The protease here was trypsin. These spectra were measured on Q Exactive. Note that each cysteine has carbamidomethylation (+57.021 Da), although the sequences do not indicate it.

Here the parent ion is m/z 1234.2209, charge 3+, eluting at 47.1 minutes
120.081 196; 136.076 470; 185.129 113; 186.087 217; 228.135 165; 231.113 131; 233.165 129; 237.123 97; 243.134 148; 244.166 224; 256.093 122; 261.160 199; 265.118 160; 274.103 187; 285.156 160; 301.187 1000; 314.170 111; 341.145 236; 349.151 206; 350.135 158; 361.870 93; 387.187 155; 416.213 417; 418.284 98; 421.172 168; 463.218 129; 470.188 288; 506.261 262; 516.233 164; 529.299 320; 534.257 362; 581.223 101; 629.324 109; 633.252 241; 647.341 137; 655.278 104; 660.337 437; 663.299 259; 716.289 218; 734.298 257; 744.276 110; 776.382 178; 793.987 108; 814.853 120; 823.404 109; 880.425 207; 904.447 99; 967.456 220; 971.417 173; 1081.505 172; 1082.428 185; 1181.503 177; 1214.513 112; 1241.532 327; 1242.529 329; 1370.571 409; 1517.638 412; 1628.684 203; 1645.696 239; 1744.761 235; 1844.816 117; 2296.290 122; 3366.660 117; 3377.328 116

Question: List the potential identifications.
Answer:
1) IFSDALEPDQEYTYGQVVQFECNSGYMLDGPK | almost certain, 99%

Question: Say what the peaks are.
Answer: 120.081 -> imm F; 136.076 -> imm Y; 185.129 -> int. AL; 186.087 -> int. GQ; 228.135 -> int. QV; 233.165 -> a2; 237.123 -> int. YT-CO; 243.134 -> int. LE; 244.166 -> y2; 256.093 -> int. SDA-H2O; 261.160 -> b2; 265.118 -> int. YT; 274.103 -> int. SDA; 285.156 -> int. GQV; 301.187 -> y3; 314.170 -> int. ALE; 341.145 -> int. PDQ; 349.151 -> int. YGQ; 350.135 -> int. FSD; 387.187 -> int. SDAL; 416.213 -> y4; 421.172 -> int. QEY; 463.218 -> b4; 470.188 -> int. EPDQ; 506.261 -> a5; 529.299 -> y5; 534.257 -> b5; 629.324 -> b6-H2O; 633.252 -> int. PDQEY; 647.341 -> b6; 660.337 -> y6; 734.298 -> int. PDQEYT; 776.382 -> b7; 823.404 -> y7; 880.425 -> y8; 967.456 -> y9; 1081.505 -> y10; 1241.532 -> y11; 1242.529 -> y11 iso1; 1370.571 -> y12; 1517.638 -> y13; 1628.684 -> y14-NH3; 1645.696 -> y14; 1744.761 -> y15

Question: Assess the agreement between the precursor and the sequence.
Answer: Expected m/z 1234.2201; deviation +0.6 ppm.

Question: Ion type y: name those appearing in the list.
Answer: y2, y3, y4, y5, y6, y7, y8, y9, y10, y11, y12, y13, y14 and y15.